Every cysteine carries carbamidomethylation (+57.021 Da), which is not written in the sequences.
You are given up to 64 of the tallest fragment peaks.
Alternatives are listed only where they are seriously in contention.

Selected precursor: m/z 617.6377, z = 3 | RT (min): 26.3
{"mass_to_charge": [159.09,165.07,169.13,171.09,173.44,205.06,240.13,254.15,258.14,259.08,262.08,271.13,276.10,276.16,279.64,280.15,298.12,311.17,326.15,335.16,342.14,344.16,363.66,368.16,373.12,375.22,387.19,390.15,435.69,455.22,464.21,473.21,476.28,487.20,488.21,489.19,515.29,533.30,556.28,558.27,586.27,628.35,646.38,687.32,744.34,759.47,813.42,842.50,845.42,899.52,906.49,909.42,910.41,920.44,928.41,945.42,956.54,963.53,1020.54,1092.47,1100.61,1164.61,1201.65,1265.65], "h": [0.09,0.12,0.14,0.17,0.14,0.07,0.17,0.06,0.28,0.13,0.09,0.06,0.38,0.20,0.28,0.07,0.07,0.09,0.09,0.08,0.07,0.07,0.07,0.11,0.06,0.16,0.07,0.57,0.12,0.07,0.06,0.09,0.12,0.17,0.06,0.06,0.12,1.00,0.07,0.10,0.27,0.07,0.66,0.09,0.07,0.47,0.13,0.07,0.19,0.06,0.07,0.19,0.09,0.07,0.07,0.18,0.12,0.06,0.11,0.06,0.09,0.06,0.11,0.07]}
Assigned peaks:
276.16  y2
375.22  y3
476.28  y4
533.30  y5
646.38  y6
759.47  y7
906.49  y8
963.53  y9
1020.54  y10
1164.61  y12
1265.65  y13
276.10  b2
390.15  b3
487.20  b4
586.27  b5
687.32  b6
744.34  b7
945.42  b10
1092.47  b11
258.14  y2-H2O
515.29  y5-H2O
899.52  y9-CH4SO
1100.61  y12-CH4SO
1201.65  y13-CH4SO
259.08  b2-NH3
326.15  b3-CH4SO
373.12  b3-NH3
558.27  a5
Possible identities:
* M[Oxidation]QNPVTGSGGM[Oxidation]LIGTVEK (99%)
Mods: oxidation on M1 and oxidation on M11 | Calculated mass: 1849.8914 Da | Precursor mass error: -0.1 ppm | Intensity explained: 62% | Bonds covered: 15 of 17 | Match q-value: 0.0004 | Protein match: L-erythro-3,5-diaminohexanoate dehydrogenase (kdd, Q8RHX3) | Protein positions: 79-96 | Protein's organism: Fusobacterium nucleatum

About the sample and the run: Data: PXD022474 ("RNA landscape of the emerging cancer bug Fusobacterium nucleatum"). The specimen is from Fusobacterium nucleatum subsp. nucleatum ATCC 23726. Sample conditions: strain: ATCC 23726. For digestion, trypsin was used. Peptides were fragmented with HCD and the spectra were recorded on Orbitrap Fusion.